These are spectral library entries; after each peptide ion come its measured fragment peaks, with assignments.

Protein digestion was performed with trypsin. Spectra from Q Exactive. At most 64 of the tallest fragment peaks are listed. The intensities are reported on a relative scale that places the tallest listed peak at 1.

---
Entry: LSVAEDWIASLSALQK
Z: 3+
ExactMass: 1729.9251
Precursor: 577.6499
mz: [120.081, 123.063, 129.102, 130.065, 131.082, 136.076, 143.118, 147.113, 157.125, 159.076, 159.091, 170.594, 173.129, 182.081, 183.417, 201.088, 201.124, 239.095, 240.135, 242.151, 254.150, 257.161, 258.145, 264.012, 272.160, 272.175, 275.172, 282.182, 285.010, 302.115, 316.115, 339.169, 341.183, 355.071, 386.379, 386.422, 386.450, 388.257, 444.065, 454.266, 459.295, 474.200, 484.206, 546.326, 659.412, 670.286, 746.439, 783.368, 801.375, 817.477, 850.513, 901.069, 1329.106, 1545.552, 1545.799, 1545.978]
rel_int: [0.23, 0.03, 0.09, 0.15, 0.02, 0.17, 0.05, 0.07, 0.02, 0.06, 0.25, 0.03, 0.18, 0.04, 0.03, 0.04, 0.16, 0.03, 0.07, 0.07, 0.06, 0.07, 0.16, 0.03, 0.06, 0.04, 0.16, 0.04, 0.13, 0.06, 0.14, 0.04, 0.06, 0.23, 0.09, 0.19, 0.14, 0.15, 0.04, 0.06, 0.15, 0.07, 0.09, 0.59, 0.18, 0.09, 0.46, 0.14, 0.09, 1.00, 0.09, 0.06, 0.07, 0.42, 0.40, 0.08]
annotation: [null, null, "y1-H2O", null, "int AS-CO", null, null, "y1", null, "int AS", "Imm-W", null, "a2", null, null, "int AE", "b2", null, null, "int LQ", "int IAS-H2O", "y2-H2O", "y2-NH3", null, "int IAS", null, "y2", "b3-H2O", null, "int DW", "int AED", null, null, null, null, null, null, "y3", null, null, "y4", null, null, "y5", "y6", null, "y7", "b7-H2O", "b7", "y8", null, null, null, null, null, null]
ID confidence: 99%

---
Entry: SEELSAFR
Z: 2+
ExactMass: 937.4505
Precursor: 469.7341
mz: [70.066, 72.082, 80.437, 80.440, 80.443, 84.045, 84.081, 86.097, 99.056, 102.055, 120.081, 126.055, 129.102, 130.065, 130.087, 132.081, 136.076, 147.113, 154.050, 158.093, 171.077, 173.129, 175.119, 183.113, 183.149, 187.087, 189.087, 197.129, 198.960, 201.123, 211.144, 215.139, 217.082, 229.119, 243.134, 246.181, 251.103, 258.124, 260.197, 269.125, 279.098, 304.162, 317.176, 322.188, 324.229, 346.125, 378.199, 393.225, 417.246, 432.247, 437.168, 459.251, 480.257, 532.272, 563.280, 573.263, 593.342, 595.310, 682.341, 695.336, 704.372, 710.344, 722.383, 824.380]
rel_int: [0.06, 0.07, 0.03, 0.03, 0.02, 0.05, 0.08, 1.00, 0.07, 0.11, 0.12, 0.04, 0.12, 0.05, 0.05, 0.05, 0.14, 0.08, 0.05, 0.03, 0.05, 0.03, 0.24, 0.03, 0.04, 0.11, 0.24, 0.05, 0.06, 0.25, 0.15, 0.43, 0.19, 0.04, 0.14, 0.05, 0.03, 0.04, 0.09, 0.03, 0.05, 0.06, 0.03, 0.03, 0.04, 0.03, 0.03, 0.04, 0.34, 0.04, 0.04, 0.09, 0.27, 0.18, 0.07, 0.04, 0.19, 0.04, 0.14, 0.63, 0.06, 0.09, 0.36, 0.21]
annotation: [null, null, null, null, null, "Imm-E-H2O", null, "Imm-L/I", null, "Imm-E", "Imm-F", null, null, null, null, null, null, null, null, "y1-NH3", null, null, "y1", null, null, null, "a2", null, null, null, null, null, "b2", null, null, null, null, null, null, null, null, null, null, "y2", null, "b3", null, "y3", null, null, null, null, "y4", null, null, null, "y5", null, null, null, "y6-H2O", null, "y6", null]
ID confidence: 99%

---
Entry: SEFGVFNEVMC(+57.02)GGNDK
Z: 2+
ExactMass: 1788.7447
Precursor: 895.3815
mz: [126.054, 129.102, 130.086, 136.076, 147.113, 154.050, 171.077, 189.087, 205.098, 217.082, 228.135, 243.134, 244.093, 259.108, 259.144, 262.118, 262.140, 271.129, 276.171, 292.079, 304.166, 343.161, 346.140, 362.135, 364.151, 376.184, 387.203, 389.280, 391.162, 393.178, 403.161, 418.199, 421.172, 433.204, 445.207, 473.201, 474.236, 475.221, 490.226, 492.246, 502.230, 504.151, 520.240, 523.218, 557.294, 633.231, 635.192, 649.297, 650.257, 763.288, 764.271, 781.296, 863.338, 880.366, 991.393, 1009.404, 1095.500, 1106.424, 1123.449, 1253.498, 1270.520, 1369.585, 1426.613, 1557.155]
rel_int: [0.03, 0.12, 0.02, 0.04, 0.05, 0.03, 0.03, 0.15, 0.09, 0.34, 0.03, 0.05, 0.04, 0.04, 0.03, 0.05, 0.04, 0.08, 0.05, 0.03, 0.09, 0.05, 0.08, 0.08, 0.06, 0.06, 0.03, 0.03, 0.06, 0.03, 0.14, 0.04, 0.21, 0.08, 0.05, 0.06, 0.05, 0.03, 0.41, 0.09, 0.08, 0.06, 0.05, 0.03, 0.03, 0.13, 0.06, 0.03, 0.48, 0.03, 0.06, 0.77, 0.02, 0.49, 0.07, 0.28, 0.03, 0.09, 0.53, 0.09, 1.00, 0.07, 0.15, 0.07]
annotation: [null, "y1-H2O", "y1-NH3", null, "y1", null, null, "a2", "int FG", "b2", null, null, "int NE", null, null, "int FN", "y2", null, null, "int MC(+57.02)", "int FGV", "int NEV", "b3-H2O", null, "b3", "y3", null, null, "int FNE", "a4", "b4-H2O", null, "b4", "y4", null, "y5-NH3", null, null, "y5", "a5", "b5-H2O", null, "b5", null, null, "y6-NH3", null, "b6-H2O", "y6", "y7-H2O", "y7-NH3", "y7", "y8-NH3", "y8", "y9-H2O", "y9", null, "y10-NH3", "y10", "y11-NH3", "y11", "y12", "y13", null]
ID confidence: 99%

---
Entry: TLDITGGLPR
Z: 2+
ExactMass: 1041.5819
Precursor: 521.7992
mz: [74.060, 84.045, 86.097, 101.072, 110.071, 115.087, 120.081, 142.123, 158.093, 175.119, 183.113, 187.144, 187.290, 197.129, 199.350, 199.362, 201.124, 212.139, 215.139, 216.098, 229.118, 255.145, 272.172, 285.228, 303.177, 312.155, 330.166, 385.256, 395.188, 416.262, 442.278, 444.210, 499.299, 515.330, 556.323, 600.347, 628.416, 679.706, 713.431, 810.447, 811.430, 814.477, 828.459]
rel_int: [0.08, 0.02, 0.26, 0.07, 0.02, 0.01, 0.04, 0.02, 0.02, 0.04, 0.01, 0.96, 0.01, 0.02, 0.01, 0.03, 0.12, 0.01, 0.22, 0.02, 0.06, 0.20, 0.06, 0.04, 0.01, 0.03, 0.39, 0.01, 0.01, 0.03, 0.04, 0.03, 0.32, 0.04, 0.02, 0.72, 0.02, 0.01, 0.37, 0.04, 0.02, 0.05, 1.00]
annotation: ["a1", null, "Imm-L/I", null, null, null, null, null, "y1-NH3", "y1", null, "a2", null, "b2-H2O", null, null, null, null, "b2", "int TGG", null, "y2-NH3", "y2", null, null, "b3-H2O", "b3", "y3", null, null, "y4", null, "y5", null, null, "y6", null, null, "y7", "y8-H2O", "y8-NH3", null, "y8"]
ID confidence: 99%

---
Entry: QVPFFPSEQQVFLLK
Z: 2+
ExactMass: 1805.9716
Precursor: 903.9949
mz: [129.102, 130.087, 136.076, 147.113, 159.113, 169.097, 182.129, 183.113, 185.165, 187.144, 200.140, 210.124, 217.134, 224.104, 228.134, 242.114, 245.129, 246.091, 260.197, 278.153, 282.181, 296.197, 299.172, 308.160, 364.202, 367.270, 371.167, 392.197, 395.265, 442.194, 464.288, 470.335, 473.273, 478.303, 496.315, 520.350, 570.251, 577.369, 595.384, 604.315, 669.321, 714.389, 785.428, 816.390, 869.551, 898.513, 929.474, 972.482, 997.581, 1042.558, 1091.612, 1098.627, 1188.663, 1197.717, 1211.710, 1324.802, 1335.737, 1395.832, 1396.826, 1492.885, 1549.389, 1579.852, 2153.873, 3096.184]
rel_int: [0.11, 0.07, 0.06, 0.12, 0.05, 0.12, 0.09, 0.19, 0.06, 0.08, 0.22, 0.07, 0.31, 0.05, 0.07, 0.07, 0.41, 0.06, 0.05, 0.07, 0.21, 0.06, 0.08, 0.06, 0.07, 0.06, 0.07, 0.10, 0.07, 0.05, 0.06, 0.06, 0.23, 0.10, 0.06, 0.07, 0.10, 0.07, 0.05, 0.06, 0.12, 0.09, 0.26, 0.15, 0.07, 0.39, 0.10, 0.15, 0.20, 0.08, 0.10, 0.83, 1.00, 0.08, 0.56, 0.14, 0.28, 0.05, 0.07, 0.76, 0.09, 0.26, 0.05, 0.06]
annotation: ["y1-H2O", "y1-NH3", null, "y1", null, null, null, null, null, null, "a2", "b2-H2O", null, null, "b2", null, null, null, "y2", null, null, null, null, "b3-NH3", null, null, null, "int PFF", null, "int PSEQ", null, null, null, null, null, "y4", "int PSEQQ", null, null, null, "int PSEQQV", null, null, null, null, null, null, null, null, null, "y9", null, "y10", null, null, null, "y11", null, null, null, null, "y13", null, null]
ID confidence: 99%